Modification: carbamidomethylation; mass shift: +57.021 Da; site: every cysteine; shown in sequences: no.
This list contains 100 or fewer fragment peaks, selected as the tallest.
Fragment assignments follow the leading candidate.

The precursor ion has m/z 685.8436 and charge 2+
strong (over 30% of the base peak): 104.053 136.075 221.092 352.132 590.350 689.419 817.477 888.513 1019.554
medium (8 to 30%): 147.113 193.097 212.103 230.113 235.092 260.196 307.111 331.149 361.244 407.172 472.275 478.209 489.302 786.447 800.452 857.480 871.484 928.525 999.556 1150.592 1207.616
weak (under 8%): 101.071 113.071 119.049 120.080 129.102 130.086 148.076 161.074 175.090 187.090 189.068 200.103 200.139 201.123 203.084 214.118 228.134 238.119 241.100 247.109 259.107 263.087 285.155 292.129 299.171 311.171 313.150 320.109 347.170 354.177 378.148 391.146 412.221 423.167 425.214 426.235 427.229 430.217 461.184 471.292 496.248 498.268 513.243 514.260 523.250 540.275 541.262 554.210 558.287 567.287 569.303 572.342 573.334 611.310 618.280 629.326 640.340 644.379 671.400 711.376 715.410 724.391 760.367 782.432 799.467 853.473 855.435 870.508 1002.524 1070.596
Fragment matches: [(147.113, "y1 +K"), (260.196, "y2 +L"), (361.244, "y3 +T"), (489.302, "y4 +Q"), (590.350, "y5 +T"), (689.419, "y6 +V"), (817.477, "y7 +Q"), (888.513, "y8 +A"), (1019.554, "y9 +M"), (1150.592, "y10 +M"), (1207.616, "y11 +G"), (221.092, "b2 +YG"), (352.132, "b3 +M"), (554.210, "b5 +MA"), (129.102, "y1-18"), (130.086, "y1-17"), (471.292, "y4-18"), (472.275, "y4-17"), (572.342, "y5-18"), (799.467, "y7-18"), (800.452, "y7-17"), (870.508, "y8-18"), (871.484, "y8-17"), (1002.524, "y9-17"), (567.287, "y10-17^2+"), (193.097, "a2"), (161.074, "int GM-28"), (175.090, "int MA-28"), (189.068, "int GM"), (200.103, "int AQ"), (200.139, "int QV-28"), (201.123, "int VT"), (203.084, "int MA"), (212.103, "int TQ-18"), (228.134, "int QV"), (230.113, "int TQ"), (235.092, "int MM-28"), (263.087, "int MM"), (299.171, "int AQV"), (320.109, "int GMM"), (391.146, "int GMMA"), (101.071, "immonium Q"), (104.053, "immonium M"), (136.075, "immonium Y")]
Plausible peptides:
#1 YGMMAQVTQTLK, probability 99%
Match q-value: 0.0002
Order not fixed by the main ion series: none

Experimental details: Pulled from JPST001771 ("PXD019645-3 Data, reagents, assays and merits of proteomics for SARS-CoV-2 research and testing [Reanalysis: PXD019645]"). Experimental condition: material: cells. The enzyme used for digestion was trypsin. Instrument used: Orbitrap Fusion Lumos.